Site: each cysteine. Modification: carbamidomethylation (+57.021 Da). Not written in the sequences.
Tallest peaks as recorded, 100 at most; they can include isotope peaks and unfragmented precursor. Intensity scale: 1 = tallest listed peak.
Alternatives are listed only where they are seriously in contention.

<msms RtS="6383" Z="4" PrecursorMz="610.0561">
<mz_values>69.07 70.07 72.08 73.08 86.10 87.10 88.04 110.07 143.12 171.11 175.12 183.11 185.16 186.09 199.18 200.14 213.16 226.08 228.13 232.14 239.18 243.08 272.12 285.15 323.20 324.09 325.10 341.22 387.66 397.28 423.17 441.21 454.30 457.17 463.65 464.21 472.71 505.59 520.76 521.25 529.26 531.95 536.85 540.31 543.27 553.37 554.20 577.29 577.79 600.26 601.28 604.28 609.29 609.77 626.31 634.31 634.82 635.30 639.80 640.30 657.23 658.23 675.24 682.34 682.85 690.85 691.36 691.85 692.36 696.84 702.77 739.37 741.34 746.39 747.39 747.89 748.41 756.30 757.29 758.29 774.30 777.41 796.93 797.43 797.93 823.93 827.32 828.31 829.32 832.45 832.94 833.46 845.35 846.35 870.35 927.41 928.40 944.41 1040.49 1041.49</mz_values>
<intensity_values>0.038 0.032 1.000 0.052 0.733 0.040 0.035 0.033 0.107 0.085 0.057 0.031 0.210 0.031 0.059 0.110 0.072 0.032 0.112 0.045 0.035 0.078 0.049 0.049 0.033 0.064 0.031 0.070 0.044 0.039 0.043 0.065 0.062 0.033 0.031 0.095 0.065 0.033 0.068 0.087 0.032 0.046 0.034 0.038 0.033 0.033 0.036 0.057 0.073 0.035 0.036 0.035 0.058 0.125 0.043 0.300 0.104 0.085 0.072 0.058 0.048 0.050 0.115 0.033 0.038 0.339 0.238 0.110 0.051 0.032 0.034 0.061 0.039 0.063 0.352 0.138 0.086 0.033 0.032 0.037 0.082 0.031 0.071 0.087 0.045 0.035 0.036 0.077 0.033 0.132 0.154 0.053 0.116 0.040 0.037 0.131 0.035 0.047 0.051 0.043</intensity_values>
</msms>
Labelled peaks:
| m/z | ion |
|---|---|
| 72.08 | V immonium |
| 73.08 | V immonium isotope |
| 86.10 | L/I immonium |
| 88.04 | D immonium |
| 110.07 | H immonium |
| 143.12 | VA-CO internal |
| 171.11 | VA internal |
| 175.12 | y1 |
| 200.14 | LN-CO internal |
| 213.16 | VI internal |
| 228.13 | LN internal |
| 243.08 | b2-NH3 |
| 341.22 | ILN internal |
| 441.21 | y3 |
| 454.30 | ILNL internal |
| 464.21 | y7^2+ |
| 577.29 | y9^2+ |
| 577.79 | y9^2+ isotope |
| 604.28 | y4 |
| 634.31 | y10^2+ |
| 634.82 | y10^2+ isotope |
| 657.23 | b6-H2O |
| 675.24 | b6 |
| 682.34 | y11-NH3^2+ |
| 682.85 | y11-NH3^2+ isotope |
| 690.85 | y11^2+ |
| 691.36 | y11^2+ isotope |
| 741.34 | y5 |
| 747.39 | y12^2+ |
| 747.89 | y12^2+ isotope |
| 756.30 | b7-H2O |
| 757.29 | b7-NH3 |
| 774.30 | b7 |
| 796.93 | y13^2+ |
| 797.43 | y13^2+ isotope |
| 823.93 | y14-NH3^2+ |
| 827.32 | b8-H2O |
| 828.31 | b8-NH3 |
| 829.32 | b8-NH3 isotope |
| 832.45 | y14^2+ |
| 832.94 | y14^2+ isotope |
| 845.35 | b8 |
| 846.35 | b8 isotope |
| 927.41 | y7 |
| 944.41 | b9 |
| 1040.49 | y8 |
| 1041.49 | y8 isotope |
Matches: {"QMNEDGVAVILNLLGEHYHER": 0.99}
Chemical formula: C105H165N31O34S | Explained intensity: 68% | Cleavages seen: 13 of 20 | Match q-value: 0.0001 | Source protein: proline dehydrogenase (yusM, I3R1E5) | Protein positions: 24-44 | Precursor neutral mass: 2436.195 Da

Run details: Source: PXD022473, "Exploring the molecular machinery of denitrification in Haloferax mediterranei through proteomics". The sample material stems from Haloferax mediterranei ATCC 33500. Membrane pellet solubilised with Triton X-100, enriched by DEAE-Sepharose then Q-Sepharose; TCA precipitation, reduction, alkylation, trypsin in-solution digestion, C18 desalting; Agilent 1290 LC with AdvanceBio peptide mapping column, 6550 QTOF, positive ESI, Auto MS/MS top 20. Sample conditions: strain: R-4 (ATCC 33500); material: membrane fraction (detergent micelles); genotype: wild type; treatment: anaerobic with 50 mM nitrate (denitrifying); time: 6 days anaerobic incubation; medium: 20% salt water with 0.5% yeast extract; extract: Triton X-100 solubilised membrane proteins; method: reversed-phase peptide LC, positive ESI QTOF, Auto MS/MS. Proteins were proteolysed with trypsin. Precursors were fragmented using CID.